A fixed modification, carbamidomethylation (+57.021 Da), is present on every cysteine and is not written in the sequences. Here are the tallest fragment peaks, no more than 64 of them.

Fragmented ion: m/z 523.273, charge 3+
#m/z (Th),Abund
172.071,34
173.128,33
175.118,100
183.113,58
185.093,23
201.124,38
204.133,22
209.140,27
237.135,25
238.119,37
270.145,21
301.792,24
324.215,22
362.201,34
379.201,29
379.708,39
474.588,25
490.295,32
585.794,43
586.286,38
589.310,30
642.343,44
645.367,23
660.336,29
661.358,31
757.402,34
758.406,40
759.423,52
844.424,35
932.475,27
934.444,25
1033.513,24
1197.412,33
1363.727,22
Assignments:
* 204.133 = y2 +GK
* 362.201 = y4 +GT
* 490.295 = y5 +K
* 934.444 = y9
* 1033.513 = y10 +V
* 585.794 = y11 2+ +H
* 172.071 = b2 +NG
* 237.135 = y5-NH3 2+
Possible identities:
- NGILHVEAEDKGTGK: 0.99
Modified residues: none | Calculated monoisotopic mass: 1566.8002 Da | Intensity explained: 21% | Precursor neutral mass: 1566.797 Da

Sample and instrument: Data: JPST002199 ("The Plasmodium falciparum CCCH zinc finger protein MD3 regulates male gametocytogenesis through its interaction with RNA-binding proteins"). enzyme=trypsin. Fragmentation | HCD.